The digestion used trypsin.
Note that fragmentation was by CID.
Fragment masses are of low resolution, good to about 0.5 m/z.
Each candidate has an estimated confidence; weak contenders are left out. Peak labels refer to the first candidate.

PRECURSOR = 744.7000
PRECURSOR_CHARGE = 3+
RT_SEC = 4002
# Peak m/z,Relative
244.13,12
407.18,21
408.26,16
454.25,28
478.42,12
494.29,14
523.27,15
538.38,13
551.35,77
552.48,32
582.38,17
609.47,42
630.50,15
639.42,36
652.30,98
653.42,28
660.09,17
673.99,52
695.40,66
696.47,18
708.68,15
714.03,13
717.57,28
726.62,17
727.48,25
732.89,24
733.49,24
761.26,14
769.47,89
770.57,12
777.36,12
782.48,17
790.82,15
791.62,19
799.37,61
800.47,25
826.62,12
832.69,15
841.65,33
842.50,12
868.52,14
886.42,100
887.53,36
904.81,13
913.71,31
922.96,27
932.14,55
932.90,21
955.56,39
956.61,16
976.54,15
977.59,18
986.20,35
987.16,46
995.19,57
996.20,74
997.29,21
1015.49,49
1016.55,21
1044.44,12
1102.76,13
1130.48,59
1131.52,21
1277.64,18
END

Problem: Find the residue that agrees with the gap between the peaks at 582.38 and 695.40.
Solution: For a gap of 113.02, the match is leucine or isoleucine (L/I), with residue mass 113.08.

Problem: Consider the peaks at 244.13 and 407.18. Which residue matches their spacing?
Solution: Gap of 163.05 observed, consistent with residue mass 163.06 for tyrosine (Y).

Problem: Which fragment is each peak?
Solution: 244.13 (y2), 407.18 (y3), 494.29 (y4), 551.35 (y5), 652.30 (y6), 799.37 (y7), 886.42 (y8), 1015.49 (y9), 1130.48 (y10), 1277.64 (y11), 639.42 (y11^2), 769.47 (y13^2), 932.14 (y16^2), 996.20 (y17^2), 582.38 (b5), 695.40 (b6), 955.56 (b8), 478.42 (b8^2), 609.47 (b10^2), 673.99 (b11^2), 717.57 (b12^2), 790.82 (b13^2), 841.65 (b14^2), 913.71 (b16^2), 995.19 (b17^2), 922.96 (y16-H2O^2), 552.48 (y5 13C), 653.42 (y6 13C), 696.47 (b6 13C), 800.47 (y7 13C), 887.53 (y8 13C), 956.61 (b8 13C), 1016.55 (y9 13C), 1131.52 (y10 13C)

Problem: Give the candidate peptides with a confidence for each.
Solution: LQKPDLPYFDESFTGSYPK
Conf.: 99%

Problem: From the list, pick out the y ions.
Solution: y2, y3, y4, y5, y6, y7, y8, y9, y10, y11, y13, y16 and y17.

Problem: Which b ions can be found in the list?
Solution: b5, b6, b8, b10, b11, b12, b13, b14, b16 and b17.

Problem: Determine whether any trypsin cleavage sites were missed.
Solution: No.